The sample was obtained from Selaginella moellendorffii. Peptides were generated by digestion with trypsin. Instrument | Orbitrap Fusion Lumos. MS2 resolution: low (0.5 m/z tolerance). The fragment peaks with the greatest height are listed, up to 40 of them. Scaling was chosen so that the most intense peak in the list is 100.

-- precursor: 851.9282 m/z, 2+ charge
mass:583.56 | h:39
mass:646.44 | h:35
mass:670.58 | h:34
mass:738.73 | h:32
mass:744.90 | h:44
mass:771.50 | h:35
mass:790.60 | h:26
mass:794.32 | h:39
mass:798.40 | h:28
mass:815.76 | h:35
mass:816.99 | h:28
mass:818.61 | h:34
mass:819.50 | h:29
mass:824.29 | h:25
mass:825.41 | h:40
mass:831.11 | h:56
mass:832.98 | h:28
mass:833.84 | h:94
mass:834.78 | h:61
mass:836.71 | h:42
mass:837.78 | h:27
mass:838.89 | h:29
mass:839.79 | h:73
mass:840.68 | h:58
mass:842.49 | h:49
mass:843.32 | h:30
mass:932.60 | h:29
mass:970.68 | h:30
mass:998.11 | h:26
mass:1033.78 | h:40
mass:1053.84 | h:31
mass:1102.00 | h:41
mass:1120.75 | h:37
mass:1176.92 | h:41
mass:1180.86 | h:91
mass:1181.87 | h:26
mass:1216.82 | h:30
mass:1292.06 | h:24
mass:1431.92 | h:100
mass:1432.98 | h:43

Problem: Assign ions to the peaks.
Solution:
583.56 → y(5)
670.58 → y(6)
771.50 → y(7)
842.49 → y(8)
932.60 → b(8)
970.68 → y(9)
1033.78 → b(9)
1102.00 → y(10)
1120.75 → b(10)
1216.82 → y(11)
1431.92 → b(13)
1432.98 → b(13) iso1

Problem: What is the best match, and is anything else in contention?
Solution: PLYLDMQATSPVDPR
Confidence: 99%
Other candidates: -